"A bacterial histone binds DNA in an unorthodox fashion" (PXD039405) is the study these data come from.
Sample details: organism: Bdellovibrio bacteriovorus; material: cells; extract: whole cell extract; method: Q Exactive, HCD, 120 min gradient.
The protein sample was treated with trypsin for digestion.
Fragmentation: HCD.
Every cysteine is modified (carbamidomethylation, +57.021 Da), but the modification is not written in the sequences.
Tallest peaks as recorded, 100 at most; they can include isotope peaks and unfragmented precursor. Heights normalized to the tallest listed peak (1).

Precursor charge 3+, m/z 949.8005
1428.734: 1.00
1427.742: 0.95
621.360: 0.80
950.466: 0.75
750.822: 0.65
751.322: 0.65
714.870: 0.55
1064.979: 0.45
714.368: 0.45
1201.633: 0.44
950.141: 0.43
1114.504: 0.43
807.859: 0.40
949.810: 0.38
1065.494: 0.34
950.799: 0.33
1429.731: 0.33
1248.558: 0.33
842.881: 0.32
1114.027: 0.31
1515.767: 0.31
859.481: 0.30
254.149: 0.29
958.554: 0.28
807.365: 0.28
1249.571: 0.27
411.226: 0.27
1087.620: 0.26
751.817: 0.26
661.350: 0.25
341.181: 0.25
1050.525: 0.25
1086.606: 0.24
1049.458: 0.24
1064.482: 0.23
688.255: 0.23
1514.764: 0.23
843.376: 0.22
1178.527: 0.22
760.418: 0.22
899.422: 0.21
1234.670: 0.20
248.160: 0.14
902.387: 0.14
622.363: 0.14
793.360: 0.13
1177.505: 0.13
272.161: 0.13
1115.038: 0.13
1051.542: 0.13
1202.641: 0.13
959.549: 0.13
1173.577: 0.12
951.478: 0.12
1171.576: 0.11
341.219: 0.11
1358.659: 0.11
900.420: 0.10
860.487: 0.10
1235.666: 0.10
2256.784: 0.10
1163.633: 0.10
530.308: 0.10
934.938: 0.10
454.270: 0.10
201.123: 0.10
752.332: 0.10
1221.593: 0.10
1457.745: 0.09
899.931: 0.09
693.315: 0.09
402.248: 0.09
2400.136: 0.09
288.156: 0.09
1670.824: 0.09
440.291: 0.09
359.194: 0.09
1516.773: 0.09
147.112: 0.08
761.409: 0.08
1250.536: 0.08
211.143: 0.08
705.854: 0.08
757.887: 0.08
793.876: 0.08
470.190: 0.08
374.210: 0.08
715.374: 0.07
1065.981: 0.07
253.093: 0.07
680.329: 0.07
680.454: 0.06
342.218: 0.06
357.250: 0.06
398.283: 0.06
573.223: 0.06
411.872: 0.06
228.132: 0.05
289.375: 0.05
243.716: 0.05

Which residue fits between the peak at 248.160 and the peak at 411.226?
gap=163.066; residue=tyrosine (Y); residue mass=163.063

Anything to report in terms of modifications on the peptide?
No, nothing to report.

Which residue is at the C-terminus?
The residue is lysine (K).

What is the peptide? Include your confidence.
ADRDDDTIFQAHDIALSENVPLYTK - confident

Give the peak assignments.
147.112 y1, 248.160 y2, 254.149 y4-NH3++, 272.161 internal ALS, 374.210 internal PLY, 411.226 y3, 573.223 b5, 621.360 y5, 622.363 y5 13C, 688.255 b6, 693.315 b12++, 750.822 b13++, 751.322 b13++ 13C, 751.817 b13++ 13C2, 807.365 b14++, 807.859 b14++ 13C, 842.881 b15++, 843.376 b15++ 13C, 899.422 b16++, 899.931 b16++ 13C, 902.387 b8, 1049.458 b9, 1064.482 b19++, 1064.979 b19++ 13C, 1114.027 b20++, 1163.633 y10, 1177.505 b10, 1234.670 y11, 1235.666 y11 13C, 1248.558 b11, 1249.571 b11 13C

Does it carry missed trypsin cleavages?
missed=1; after R3.

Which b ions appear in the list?
b5, b6, b8, b9, b10, b11, b12, b13, b14, b15, b16, b19 and b20.